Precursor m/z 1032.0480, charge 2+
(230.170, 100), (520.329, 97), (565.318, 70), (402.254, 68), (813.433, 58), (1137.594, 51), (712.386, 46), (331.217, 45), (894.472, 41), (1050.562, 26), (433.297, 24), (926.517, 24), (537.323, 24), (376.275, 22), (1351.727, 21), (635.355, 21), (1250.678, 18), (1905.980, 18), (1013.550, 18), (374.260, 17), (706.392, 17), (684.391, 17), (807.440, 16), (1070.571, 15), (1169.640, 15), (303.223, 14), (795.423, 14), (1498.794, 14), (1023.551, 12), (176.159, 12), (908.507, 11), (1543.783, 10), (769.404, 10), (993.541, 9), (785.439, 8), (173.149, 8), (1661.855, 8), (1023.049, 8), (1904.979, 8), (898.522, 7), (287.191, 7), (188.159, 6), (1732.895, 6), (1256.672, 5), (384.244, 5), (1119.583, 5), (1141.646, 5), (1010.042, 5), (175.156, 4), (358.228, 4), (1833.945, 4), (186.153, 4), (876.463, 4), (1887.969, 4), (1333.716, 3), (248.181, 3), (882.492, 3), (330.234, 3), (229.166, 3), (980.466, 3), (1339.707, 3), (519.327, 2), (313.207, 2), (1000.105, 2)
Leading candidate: (tmt)-TAYFTISGVSTADSGK(tmt) 99%
Elemental formula: C86[13C]8H149N19[15N]2O30 | Calculated mass: 2062.0988 Da | Bonds covered: 15 of 15 | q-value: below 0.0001 | Protein: Myomesin-1 (MYOM1, A0A9L0SLX0) | Location: 1637-1652 | Taxon: Equus caballus | Order taken from the database: none
Assignments: 376.275 = y1; 433.297 = y2; 520.329 = y3; 635.355 = y4; 706.392 = y5; 807.440 = y6; 894.472 = y7; 993.541 = y8; 1050.562 = y9; 1137.594 = y10; 1250.678 = y11; 1351.727 = y12; 1498.794 = y13; 1661.855 = y14; 1732.895 = y15; 331.217 = b1; 402.254 = b2; 565.318 = b3; 712.386 = b4; 813.433 = b5; 926.517 = b6; 1013.550 = b7; 1070.571 = b8; 1169.640 = b9; 1256.672 = b10; 1543.783 = b13; 876.463 = y7-18; 1119.583 = y10-18; 1333.716 = y12-18; 384.244 = b2-18; 795.423 = b5-18; 908.507 = b6-18; 1339.707 = b11-18; 303.223 = a1; 374.260 = a2; 537.323 = a3; 684.391 = a4; 785.439 = a5; 898.522 = a6; 1141.646 = a9; 1023.049 = parent-18^2+; 1023.551 = parent-17^2+; 230.170 = cleaved tag

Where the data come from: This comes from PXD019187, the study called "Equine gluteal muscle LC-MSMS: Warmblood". The sample was taken from Equus caballus. Recorded for this sample: strain: Warmblood; material: gluteus medius muscle; mixed groups: myofibrillar myopathy and control horses in one TMT10 set; extract: RIPA buffer protein extract, tryptic peptides. The proteins underwent trypsin digestion. Tandem mass spectra were obtained on Q Exactive HF.